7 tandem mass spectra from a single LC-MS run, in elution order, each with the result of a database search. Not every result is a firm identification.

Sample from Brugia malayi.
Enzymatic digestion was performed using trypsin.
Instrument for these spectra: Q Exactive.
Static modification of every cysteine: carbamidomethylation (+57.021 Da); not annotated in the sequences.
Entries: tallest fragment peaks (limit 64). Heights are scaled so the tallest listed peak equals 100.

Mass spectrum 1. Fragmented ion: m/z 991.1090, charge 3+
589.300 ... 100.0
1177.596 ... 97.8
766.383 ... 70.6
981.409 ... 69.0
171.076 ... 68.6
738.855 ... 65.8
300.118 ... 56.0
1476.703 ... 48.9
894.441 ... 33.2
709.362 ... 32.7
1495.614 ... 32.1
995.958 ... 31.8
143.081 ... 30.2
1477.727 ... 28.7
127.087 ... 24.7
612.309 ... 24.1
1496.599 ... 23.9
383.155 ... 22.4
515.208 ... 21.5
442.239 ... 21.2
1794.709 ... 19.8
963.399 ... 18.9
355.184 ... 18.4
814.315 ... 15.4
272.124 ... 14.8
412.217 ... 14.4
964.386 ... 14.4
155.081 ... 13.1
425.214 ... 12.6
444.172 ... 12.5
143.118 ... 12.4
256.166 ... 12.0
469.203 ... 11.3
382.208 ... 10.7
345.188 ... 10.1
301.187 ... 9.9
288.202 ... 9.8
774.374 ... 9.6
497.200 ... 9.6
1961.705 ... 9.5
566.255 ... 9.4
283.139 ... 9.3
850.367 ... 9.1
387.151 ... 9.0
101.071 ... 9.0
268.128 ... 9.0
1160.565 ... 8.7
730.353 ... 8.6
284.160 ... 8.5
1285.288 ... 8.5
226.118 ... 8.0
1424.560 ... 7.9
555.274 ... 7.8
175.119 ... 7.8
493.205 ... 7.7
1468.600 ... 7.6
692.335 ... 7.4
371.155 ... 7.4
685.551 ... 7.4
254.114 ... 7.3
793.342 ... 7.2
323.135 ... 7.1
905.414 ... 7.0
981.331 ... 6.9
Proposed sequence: GPQGPP[+15.9949]GDAGMP[+15.9949]GTDGAP[+15.9949]GEP[+15.9949]GIQGPP[+15.9949]GPP[+15.9949]GR, 35%; or anything else, 65%
Neutral mass: 2970.305 Da
Labelled peaks: 589.30 -> y12++; 1177.60 -> y12; 766.38 -> y8; 981.41 -> b11; 171.08 -> int P[+15.9949]G; 738.86 -> y15++; 300.12 -> int P[+15.9949]GE; 1476.70 -> y15; 894.44 -> y9; 709.36 -> y7; 1495.61 -> b17; 995.96 -> y21++; 143.08 -> int P[+15.9949]G-CO; 127.09 -> a2; 612.31 -> y6; 383.16 -> int PP[+15.9949]GD; 515.21 -> int P[+15.9949]GTDGA; 442.24 -> y4; 1794.71 -> b20; 963.40 -> b11-H2O; 355.18 -> y7++; 272.12 -> int P[+15.9949]GT; 412.22 -> int P[+15.9949]GIQ; 964.39 -> b11-NH3; 155.08 -> b2; 425.21 -> y4-NH3; 444.17 -> int P[+15.9949]GTDG; 345.19 -> y3; 774.37 -> y16++; 283.14 -> b3; 850.37 -> b10; 387.15 -> int P[+15.9949]GTD; 101.07 -> imm(Q); 268.13 -> int GPP[+15.9949]; 1160.57 -> y12-NH3; 284.16 -> int P[+15.9949]GI; 226.12 -> int PQ; 1424.56 -> b16; 175.12 -> y1; 692.34 -> y7-NH3; 371.16 -> int AP[+15.9949]GE; 254.11 -> int P[+15.9949]GT-H2O; 793.34 -> b9; 323.14 -> b4-NH3

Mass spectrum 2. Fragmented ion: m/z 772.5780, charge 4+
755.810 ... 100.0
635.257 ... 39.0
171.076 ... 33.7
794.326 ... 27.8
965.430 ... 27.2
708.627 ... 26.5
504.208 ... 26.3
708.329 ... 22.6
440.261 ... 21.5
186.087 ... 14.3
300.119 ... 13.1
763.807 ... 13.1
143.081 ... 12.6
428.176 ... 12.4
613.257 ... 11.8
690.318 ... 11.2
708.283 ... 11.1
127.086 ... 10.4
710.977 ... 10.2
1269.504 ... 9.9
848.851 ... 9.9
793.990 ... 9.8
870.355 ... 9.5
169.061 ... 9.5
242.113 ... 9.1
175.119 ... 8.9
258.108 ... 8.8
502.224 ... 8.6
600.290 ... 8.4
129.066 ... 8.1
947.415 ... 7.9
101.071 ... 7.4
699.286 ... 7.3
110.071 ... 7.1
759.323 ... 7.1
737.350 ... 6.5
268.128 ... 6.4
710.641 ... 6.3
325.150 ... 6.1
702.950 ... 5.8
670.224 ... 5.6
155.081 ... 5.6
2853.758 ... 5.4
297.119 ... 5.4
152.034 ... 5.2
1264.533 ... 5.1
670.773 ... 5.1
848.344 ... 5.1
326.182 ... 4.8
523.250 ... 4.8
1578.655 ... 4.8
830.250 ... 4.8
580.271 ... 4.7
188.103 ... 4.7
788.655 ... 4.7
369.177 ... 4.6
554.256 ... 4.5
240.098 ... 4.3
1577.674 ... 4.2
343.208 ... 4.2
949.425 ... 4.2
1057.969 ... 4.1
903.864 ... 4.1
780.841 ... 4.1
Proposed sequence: GPP[+15.9949]GPTGQP[+15.9949]GSP[+15.9949]GEQGQP[+15.9949]GAP[+15.9949]GSCDHCPPAR, 65%; or GP[+15.9949]PGPTGQP[+15.9949]GSP[+15.9949]GEQGQP[+15.9949]GAP[+15.9949]GSCDHCPPAR, 10%; or anything else, 25%
Same sequence; the site is what is uncertain.
Neutral mass: 3086.283 Da
Labelled peaks, assuming the first: 755.81 -> y14++; 635.26 -> y11++; 171.08 -> int P[+15.9949]G; 965.43 -> b11; 504.21 -> y14+++; 708.33 -> b8; 440.26 -> y4; 186.09 -> int GQ; 300.12 -> int P[+15.9949]GE; 143.08 -> int P[+15.9949]G-CO; 428.18 -> int P[+15.9949]GEQ; 613.26 -> int P[+15.9949]GEQGQ; 690.32 -> b8-H2O; 127.09 -> a2; 1269.50 -> y11; 848.85 -> y16++ iso1; 793.99 -> y23+++; 242.11 -> int QP[+15.9949]; 175.12 -> y1; 258.11 -> int EQ; 600.29 -> y5; 129.07 -> int GA; 947.42 -> b11-H2O; 101.07 -> imm(Q); 699.29 -> y13++; 110.07 -> imm(H); 737.35 -> y6; 268.13 -> b3; 325.15 -> b4; 670.22 -> int P[+15.9949]GSCDH; 155.08 -> b2; 1264.53 -> b14; 670.77 -> y12++; 848.34 -> y16++; 326.18 -> y3-NH3; 523.25 -> b6; 580.27 -> b7; 369.18 -> y6++; 554.26 -> int P[+15.9949]GPTGQ; 240.10 -> int EQ-H2O; 1577.67 -> b17; 343.21 -> y3; 903.86 -> y17-NH3++

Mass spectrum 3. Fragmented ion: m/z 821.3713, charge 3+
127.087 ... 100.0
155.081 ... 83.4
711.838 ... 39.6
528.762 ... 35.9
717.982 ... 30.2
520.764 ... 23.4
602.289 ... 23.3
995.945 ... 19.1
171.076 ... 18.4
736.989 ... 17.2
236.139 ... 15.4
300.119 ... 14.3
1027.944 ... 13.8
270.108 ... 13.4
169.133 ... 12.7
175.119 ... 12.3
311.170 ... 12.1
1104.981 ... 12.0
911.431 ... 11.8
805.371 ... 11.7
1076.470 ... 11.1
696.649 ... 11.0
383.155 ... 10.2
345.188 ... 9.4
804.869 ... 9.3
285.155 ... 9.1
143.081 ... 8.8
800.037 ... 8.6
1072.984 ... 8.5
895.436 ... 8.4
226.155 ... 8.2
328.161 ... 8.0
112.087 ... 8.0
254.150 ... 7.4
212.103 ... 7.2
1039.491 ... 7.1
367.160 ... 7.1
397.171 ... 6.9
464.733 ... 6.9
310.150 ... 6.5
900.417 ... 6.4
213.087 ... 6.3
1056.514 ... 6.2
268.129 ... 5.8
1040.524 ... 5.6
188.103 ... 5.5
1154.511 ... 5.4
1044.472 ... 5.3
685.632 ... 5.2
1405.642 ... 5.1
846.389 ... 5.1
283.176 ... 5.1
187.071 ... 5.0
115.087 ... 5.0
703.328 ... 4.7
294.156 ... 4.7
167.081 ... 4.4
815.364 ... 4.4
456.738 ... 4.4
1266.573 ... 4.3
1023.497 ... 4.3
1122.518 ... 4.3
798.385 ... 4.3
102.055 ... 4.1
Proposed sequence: GPVGPP[+15.9949]GEM[+15.9949]GEPGPDGAP[+15.9949]GRP[+15.9949]GSP[+15.9949]GR, 20%; or GPVGPP[+15.9949]GEM[+15.9949]GEP[+15.9949]GPDGAPGRP[+15.9949]GSP[+15.9949]GR, 15%; or anything else, 65%
Same sequence; the site is what is uncertain.
Neutral mass: 2461.092 Da
Labelled peaks, assuming the first: 127.09 -> a2; 155.08 -> b2; 711.84 -> y15++; 528.76 -> y11++; 602.29 -> y6; 995.95 -> y21-CH4SO++; 171.08 -> int P[+15.9949]G; 736.99 -> y23+++; 236.14 -> b3-H2O; 300.12 -> int P[+15.9949]GE; 1027.94 -> y21++; 270.11 -> int GPD; 175.12 -> y1; 311.17 -> b4; 1104.98 -> y23++; 911.43 -> y9-NH3; 805.37 -> y17++ iso1; 1076.47 -> y22++; 345.19 -> y3; 804.87 -> y17++; 143.08 -> int P[+15.9949]G-CO; 800.04 -> precursor-CH4SO+++; 1072.98 -> y23-CH4SO++; 226.16 -> a3; 328.16 -> y3-NH3; 112.09 -> imm(R-NH3); 254.15 -> b3; 1039.49 -> y11-NH3; 367.16 -> int PGPD; 397.17 -> int PP[+15.9949]GE; 464.73 -> y9++; 213.09 -> int PD; 1056.51 -> y11; 268.13 -> int GPP[+15.9949]; 1154.51 -> y24++; 1044.47 -> y22-CH4SO++; 1405.64 -> y15-NH3; 283.18 -> a4; 187.07 -> int GE; 703.33 -> y15-NH3++; 815.36 -> precursor-H2O+++; 1122.52 -> y24-CH4SO++; 798.39 -> y8-NH3; 102.06 -> imm(E)

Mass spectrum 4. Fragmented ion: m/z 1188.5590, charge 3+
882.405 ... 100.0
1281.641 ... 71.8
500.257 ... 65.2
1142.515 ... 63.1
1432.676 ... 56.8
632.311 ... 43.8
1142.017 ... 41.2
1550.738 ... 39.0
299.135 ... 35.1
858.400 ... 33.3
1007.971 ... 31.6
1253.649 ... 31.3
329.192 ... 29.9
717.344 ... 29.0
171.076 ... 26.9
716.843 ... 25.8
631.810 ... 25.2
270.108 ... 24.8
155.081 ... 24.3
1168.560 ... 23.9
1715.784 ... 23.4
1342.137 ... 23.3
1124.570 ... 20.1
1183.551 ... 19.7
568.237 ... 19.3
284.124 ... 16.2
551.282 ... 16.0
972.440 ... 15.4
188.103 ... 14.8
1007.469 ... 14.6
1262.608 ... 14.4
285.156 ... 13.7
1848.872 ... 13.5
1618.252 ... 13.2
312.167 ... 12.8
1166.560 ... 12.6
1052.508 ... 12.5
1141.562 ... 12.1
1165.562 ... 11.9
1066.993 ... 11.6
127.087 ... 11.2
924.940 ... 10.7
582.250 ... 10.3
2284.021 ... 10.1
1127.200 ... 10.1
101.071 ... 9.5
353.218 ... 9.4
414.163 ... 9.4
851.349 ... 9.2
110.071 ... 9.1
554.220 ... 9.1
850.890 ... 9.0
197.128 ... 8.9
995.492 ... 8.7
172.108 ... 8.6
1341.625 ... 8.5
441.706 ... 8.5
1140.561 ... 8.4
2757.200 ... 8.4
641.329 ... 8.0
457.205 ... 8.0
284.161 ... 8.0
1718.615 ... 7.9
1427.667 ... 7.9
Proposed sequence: GEP[+15.9949]GRP[+15.9949]ASSTPVLPGDP[+15.9949]GQPGEP[+15.9949]GPP[+15.9949]GLP[+15.9949]GPDGNPGR, 40%; or anything else, 60%
Neutral mass: 3562.655 Da
Labelled peaks: 882.41 -> y9; 1281.64 -> b13; 500.26 -> y5; 1142.52 -> b24-H2O++; 1432.68 -> y15; 632.31 -> b13-H2O++; 1142.02 -> y24++; 1550.74 -> b16; 299.14 -> int P[+15.9949]GQ; 858.40 -> y18++; 1007.97 -> y21++ iso1; 1253.65 -> a13; 329.19 -> y3; 717.34 -> y15++ iso1; 171.08 -> int P[+15.9949]G; 716.84 -> y15++; 631.81 -> y13++; 270.11 -> int PGD; 155.08 -> int PG; 1168.56 -> b12; 1715.78 -> y18; 1342.14 -> b28++ iso1; 568.24 -> int PGDP[+15.9949]GQ; 284.12 -> int PGE; 551.28 -> int P[+15.9949]GPP[+15.9949]GL; 972.44 -> b10; 1007.47 -> y21++; 1262.61 -> y13; 1848.87 -> b19; 1618.25 -> b34++; 312.17 -> y3-NH3; 1166.56 -> y12 iso1; 1052.51 -> y11; 1165.56 -> y12; 127.09 -> int PG-CO; 924.94 -> b19++; 582.25 -> int P[+15.9949]GQPGE; 2284.02 -> b24-H2O; 101.07 -> imm(Q); 414.16 -> int DP[+15.9949]GQ; 554.22 -> int P[+15.9949]GPDGN; 197.13 -> int PV; 995.49 -> y10; 1341.63 -> b28++; 441.71 -> y9++; 1140.56 -> a12; 641.33 -> b13++; 284.16 -> int P[+15.9949]GL

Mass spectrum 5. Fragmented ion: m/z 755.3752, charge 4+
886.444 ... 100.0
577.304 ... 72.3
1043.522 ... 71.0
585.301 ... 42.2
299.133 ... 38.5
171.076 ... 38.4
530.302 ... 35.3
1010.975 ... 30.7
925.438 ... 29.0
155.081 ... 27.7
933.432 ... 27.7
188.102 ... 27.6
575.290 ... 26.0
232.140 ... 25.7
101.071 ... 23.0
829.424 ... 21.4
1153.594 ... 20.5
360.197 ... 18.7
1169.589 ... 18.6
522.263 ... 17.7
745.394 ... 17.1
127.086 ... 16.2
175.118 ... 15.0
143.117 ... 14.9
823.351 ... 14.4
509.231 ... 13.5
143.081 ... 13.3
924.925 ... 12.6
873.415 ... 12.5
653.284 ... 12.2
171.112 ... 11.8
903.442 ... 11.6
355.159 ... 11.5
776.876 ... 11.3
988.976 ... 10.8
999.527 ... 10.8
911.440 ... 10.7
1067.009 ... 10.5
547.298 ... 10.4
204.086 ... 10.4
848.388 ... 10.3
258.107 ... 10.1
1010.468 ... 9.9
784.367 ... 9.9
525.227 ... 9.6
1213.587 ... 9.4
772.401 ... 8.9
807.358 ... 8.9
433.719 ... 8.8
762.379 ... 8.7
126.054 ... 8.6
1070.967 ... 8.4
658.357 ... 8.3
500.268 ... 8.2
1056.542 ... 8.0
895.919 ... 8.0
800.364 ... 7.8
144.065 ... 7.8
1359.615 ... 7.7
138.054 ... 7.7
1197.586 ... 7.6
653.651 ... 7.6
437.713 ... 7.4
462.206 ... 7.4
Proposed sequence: GLP[+15.9949]GPHGLP[+15.9949]GQP[+15.9949]GPP[+15.9949]GSPGQP[+15.9949]GLGGNQGLQGR, 30%; or GLP[+15.9949]GPHGLP[+15.9949]GQP[+15.9949]GPP[+15.9949]GSP[+15.9949]GQPGLGGNQGLQGR, 15%; or GLP[+15.9949]GPHGLP[+15.9949]GQP[+15.9949]GPPGSP[+15.9949]GQP[+15.9949]GLGGNQGLQGR, 10%; or GLP[+15.9949]GPHGLP[+15.9949]GQPGPP[+15.9949]GSP[+15.9949]GQP[+15.9949]GLGGNQGLQGR, 5%; or anything else, 40%
Same sequence; the site is what is uncertain.
Neutral mass: 3017.472 Da
Labelled peaks, assuming the first: 886.44 -> y9; 1043.52 -> b11; 585.30 -> y12++; 299.13 -> int P[+15.9949]GQ; 171.08 -> int P[+15.9949]G; 530.30 -> y5; 925.44 -> b20++; 155.08 -> int GP; 575.29 -> b6; 232.14 -> y2; 101.07 -> imm(Q); 829.42 -> y8; 360.20 -> y3; 1169.59 -> y12; 522.26 -> b11++; 745.39 -> b8; 127.09 -> int GP-CO; 175.12 -> y1; 143.12 -> a2; 509.23 -> int PP[+15.9949]GSPG; 143.08 -> int P[+15.9949]G-CO; 171.11 -> b2; 903.44 -> y19++; 355.16 -> int PP[+15.9949]GS; 999.53 -> y10; 1067.01 -> b23++; 547.30 -> a6; 258.11 -> int P[+15.9949]GS; 1010.47 -> b22++; 784.37 -> b17++; 525.23 -> int P[+15.9949]GPP[+15.9949]GS; 1213.59 -> b13; 772.40 -> y7; 658.36 -> y6; 500.27 -> y10++; 1056.54 -> y11; 462.21 -> int P[+15.9949]GPHG

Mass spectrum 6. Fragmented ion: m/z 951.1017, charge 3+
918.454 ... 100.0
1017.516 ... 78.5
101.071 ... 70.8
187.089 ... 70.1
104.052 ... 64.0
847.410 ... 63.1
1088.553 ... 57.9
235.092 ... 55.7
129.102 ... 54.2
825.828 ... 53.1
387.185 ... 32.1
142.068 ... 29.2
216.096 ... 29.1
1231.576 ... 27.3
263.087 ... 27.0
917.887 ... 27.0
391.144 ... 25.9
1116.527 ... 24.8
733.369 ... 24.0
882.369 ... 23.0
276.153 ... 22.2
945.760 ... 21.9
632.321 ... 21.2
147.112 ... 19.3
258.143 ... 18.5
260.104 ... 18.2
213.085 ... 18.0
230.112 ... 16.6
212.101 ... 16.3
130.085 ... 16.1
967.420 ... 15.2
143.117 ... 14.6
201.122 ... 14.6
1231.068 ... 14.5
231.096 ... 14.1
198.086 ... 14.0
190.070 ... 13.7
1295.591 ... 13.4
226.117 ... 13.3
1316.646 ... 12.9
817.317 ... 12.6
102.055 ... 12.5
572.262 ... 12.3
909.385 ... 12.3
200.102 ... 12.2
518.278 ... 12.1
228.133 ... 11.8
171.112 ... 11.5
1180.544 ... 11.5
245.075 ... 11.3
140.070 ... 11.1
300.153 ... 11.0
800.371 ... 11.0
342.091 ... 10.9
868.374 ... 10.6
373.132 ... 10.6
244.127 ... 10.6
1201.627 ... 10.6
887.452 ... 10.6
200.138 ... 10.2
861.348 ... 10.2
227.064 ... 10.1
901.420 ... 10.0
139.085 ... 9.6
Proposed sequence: MMQTEN[+0.9840]DLDKAQEDLAVANTNLEEK, 75%; or MMQTENDLDKAQ[+0.9840]EDLAVANTNLEEK, 25%
Same sequence; the site is what is uncertain.
Neutral mass: 2850.283 Da
Labelled peaks, assuming the first: 918.45 -> y8; 1017.52 -> y9; 101.07 -> imm(Q); 104.05 -> imm(M); 847.41 -> y7; 1088.55 -> y10; 235.09 -> a2; 129.10 -> y1-H2O; 825.83 -> b14++; 387.19 -> y3-H2O; 216.10 -> int NT; 1231.58 -> y22++ iso1; 263.09 -> b2; 917.89 -> b16++; 391.14 -> b3; 733.37 -> y6; 882.37 -> b15++; 276.15 -> y2; 632.32 -> y5; 147.11 -> y1; 258.14 -> y2-H2O; 260.10 -> int MQ; 213.09 -> int TE-H2O; 230.11 -> int QT; 212.10 -> int QT-H2O; 130.09 -> y1-NH3; 967.42 -> b17++; 143.12 -> int AV-CO; 1231.07 -> y22++; 231.10 -> int TE; 198.09 -> int NT-H2O; 1316.65 -> y12; 817.32 -> b14-NH3++; 102.06 -> imm(E); 909.39 -> b16-NH3++; 200.10 -> int AQ; 518.28 -> y4; 228.13 -> int NL; 171.11 -> int AV; 1180.54 -> y21++; 245.08 -> b2-H2O; 300.15 -> int DLA; 373.13 -> b3-H2O; 244.13 -> int DK; 1201.63 -> y11; 200.14 -> int KA; 901.42 -> y8-NH3

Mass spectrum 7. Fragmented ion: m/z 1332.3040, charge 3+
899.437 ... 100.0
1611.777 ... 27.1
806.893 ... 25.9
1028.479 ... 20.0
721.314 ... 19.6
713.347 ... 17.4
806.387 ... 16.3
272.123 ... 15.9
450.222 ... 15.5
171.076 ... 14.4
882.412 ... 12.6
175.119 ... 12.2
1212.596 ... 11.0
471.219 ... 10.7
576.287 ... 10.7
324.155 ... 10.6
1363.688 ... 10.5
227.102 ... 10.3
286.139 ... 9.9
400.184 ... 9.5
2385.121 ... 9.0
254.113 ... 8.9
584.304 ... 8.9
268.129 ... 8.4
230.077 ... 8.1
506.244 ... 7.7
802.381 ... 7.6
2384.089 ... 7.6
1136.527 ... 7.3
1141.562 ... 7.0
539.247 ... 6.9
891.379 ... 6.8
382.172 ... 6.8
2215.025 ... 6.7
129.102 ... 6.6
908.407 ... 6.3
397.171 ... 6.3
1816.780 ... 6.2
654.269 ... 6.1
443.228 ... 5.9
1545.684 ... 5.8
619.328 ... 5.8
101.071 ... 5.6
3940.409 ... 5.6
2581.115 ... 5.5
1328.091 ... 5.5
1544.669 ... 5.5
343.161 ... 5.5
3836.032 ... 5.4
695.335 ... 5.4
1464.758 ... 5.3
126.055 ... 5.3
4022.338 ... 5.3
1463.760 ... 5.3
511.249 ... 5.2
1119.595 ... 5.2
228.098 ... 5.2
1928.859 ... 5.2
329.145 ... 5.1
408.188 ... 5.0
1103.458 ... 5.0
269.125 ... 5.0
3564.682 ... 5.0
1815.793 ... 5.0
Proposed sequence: GPP[+15.9949]GPP[+15.9949]GEP[+15.9949]GPDGVDGIDGVIGDIGLP[+15.9949]GTQAIEPPEWSQR, 25%; or GP[+15.9949]PGPP[+15.9949]GEP[+15.9949]GPDGVDGIDGVIGDIGLP[+15.9949]GTQAIEPPEWSQR, 10%; or anything else, 65%
Same sequence; the site is what is uncertain.
Neutral mass: 3993.890 Da
Labelled peaks, assuming the first: 899.44 -> y7; 1611.78 -> y14; 806.89 -> y14++ iso1; 1028.48 -> y8; 721.31 -> b8; 806.39 -> y14++; 272.12 -> int DGV; 450.22 -> y7++; 171.08 -> int P[+15.9949]G; 882.41 -> y7-NH3; 175.12 -> y1; 1212.60 -> y10; 471.22 -> int P[+15.9949]GTQA; 576.29 -> y4; 324.16 -> int EPP; 227.10 -> int EP; 286.14 -> int DGI; 400.18 -> int P[+15.9949]GTQ; 584.30 -> int P[+15.9949]GTQAI; 268.13 -> b3; 802.38 -> y6; 2384.09 -> b26; 1141.56 -> y9; 539.25 -> int P[+15.9949]GPDGV; 891.38 -> b10; 397.17 -> int PP[+15.9949]GE; 1545.68 -> b17 iso1; 101.07 -> imm(Q); 1544.67 -> b17; 343.16 -> int GIDG; 1928.86 -> b21; 329.15 -> int GVDG; 1103.46 -> b12; 1815.79 -> b20